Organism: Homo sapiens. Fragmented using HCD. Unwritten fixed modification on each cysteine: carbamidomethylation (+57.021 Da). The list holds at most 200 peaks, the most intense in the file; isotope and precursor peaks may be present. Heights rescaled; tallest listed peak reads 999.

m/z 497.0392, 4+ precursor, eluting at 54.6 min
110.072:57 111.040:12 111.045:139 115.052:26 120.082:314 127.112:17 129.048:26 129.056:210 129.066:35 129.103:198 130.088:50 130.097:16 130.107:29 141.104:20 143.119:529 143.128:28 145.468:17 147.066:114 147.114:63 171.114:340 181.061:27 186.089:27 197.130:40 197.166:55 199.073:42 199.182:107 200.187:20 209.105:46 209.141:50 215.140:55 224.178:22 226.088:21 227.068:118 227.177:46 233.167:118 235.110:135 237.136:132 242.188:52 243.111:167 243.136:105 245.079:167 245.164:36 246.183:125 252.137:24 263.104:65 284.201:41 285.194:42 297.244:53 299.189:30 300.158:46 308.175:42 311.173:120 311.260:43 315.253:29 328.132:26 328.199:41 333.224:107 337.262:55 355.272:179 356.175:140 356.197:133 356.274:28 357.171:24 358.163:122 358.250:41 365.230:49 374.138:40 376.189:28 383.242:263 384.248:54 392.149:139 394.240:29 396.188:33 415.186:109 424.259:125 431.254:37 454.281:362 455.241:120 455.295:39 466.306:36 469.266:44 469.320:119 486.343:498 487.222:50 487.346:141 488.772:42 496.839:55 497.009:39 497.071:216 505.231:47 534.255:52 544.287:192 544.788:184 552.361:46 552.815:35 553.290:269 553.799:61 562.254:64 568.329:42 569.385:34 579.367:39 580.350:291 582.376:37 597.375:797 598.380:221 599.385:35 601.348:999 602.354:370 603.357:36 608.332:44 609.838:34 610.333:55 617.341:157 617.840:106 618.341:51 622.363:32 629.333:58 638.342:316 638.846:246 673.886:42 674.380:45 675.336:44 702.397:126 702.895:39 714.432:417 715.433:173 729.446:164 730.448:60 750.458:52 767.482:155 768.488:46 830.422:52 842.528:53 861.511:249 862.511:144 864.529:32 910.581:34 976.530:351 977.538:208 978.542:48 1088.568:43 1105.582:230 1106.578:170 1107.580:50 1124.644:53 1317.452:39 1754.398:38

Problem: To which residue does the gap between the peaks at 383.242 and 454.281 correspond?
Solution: A gap of 71.039 fits alanine (A), residue mass 71.037.

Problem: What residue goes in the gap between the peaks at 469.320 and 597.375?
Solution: They sit 128.055 apart, and that matches glutamine (Q) (residue mass 128.059).

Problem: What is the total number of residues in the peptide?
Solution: 18 residues long.

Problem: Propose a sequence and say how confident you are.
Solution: KLLGGQIGLEDFIFAHVK
Est. probability: 0.99

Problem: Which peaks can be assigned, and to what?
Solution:
- 147.114: y1
- 246.183: y2
- 383.242: y3
- 454.281: y4
- 601.348: y5
- 714.432: y6
- 861.511: y7
- 431.254: y7^2
- 976.530: y8
- 488.772: y8^2
- 1105.582: y9
- 553.290: y9^2
- 609.838: y10^2
- 638.342: y11^2
- 544.287: y15^3
- 242.188: b2
- 355.272: b3
- 469.320: b5
- 597.375: b6
- 299.189: b6^2
- 767.482: b8
- 1124.644: b11
- 129.103: y1-18
- 130.088: y1-17
- 365.230: y3-18
- 629.333: y11-18^2
- 224.178: b2-18
- 337.262: b3-18
- 579.367: b6-18
- 580.350: b6-17
- 750.458: b8-17
- 569.385: a6
- 115.052: internal GG
- 143.119: internal LG-28
- 171.114: internal LG
- 186.089: internal GQ
- 199.182: internal LL-28
- 209.105: internal AH
- 209.141: internal HV-28
- 215.140: internal LE-28
- 227.068: internal ED-18
- 227.177: internal LL
- 235.110: internal DF-28
- 237.136: internal HV
- 243.111: internal GGQ
- 243.136: internal LE
- 245.079: internal ED
- 263.104: internal DF
- 284.201: internal LLG
- 300.158: internal GLE
- 308.175: internal AHV
- 356.175: internal FAH
- 356.197: internal LGGQ
- 358.163: internal LED
- 374.138: internal EDF-18
- 376.189: internal DFI
- 392.149: internal EDF
- 415.186: internal GLED
- 455.241: internal FAHV
- 505.231: internal LEDF
- 110.072: H immonium
- 120.082: F immonium
- 130.107: y1-18 isotope
- 200.187: internal LL-28 isotope
- 356.274: b3 isotope
- 384.248: y3 isotope
- 598.380: b6 isotope
- 599.385: b6 2nd isotope
- 602.354: y5 isotope
- 603.357: y5 2nd isotope
- 638.846: y11^2 isotope
- 715.433: y6 isotope
- 768.488: b8 isotope
- 862.511: y7 isotope
- 977.538: y8 isotope
- 978.542: y8 2nd isotope
- 1106.578: y9 isotope
- 1107.580: y9 2nd isotope

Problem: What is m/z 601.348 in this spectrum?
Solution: For m/z 601.348, the assignment is y5: the last 5 residues (FAHVK), charge 1+.

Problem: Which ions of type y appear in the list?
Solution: y1, y2, y3, y4, y5, y6, y7, y8, y9, y10, y11 and y15.

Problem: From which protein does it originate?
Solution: PDZ domain-containing protein GIPC1 (GIPC1, O14908), residues 111 to 128.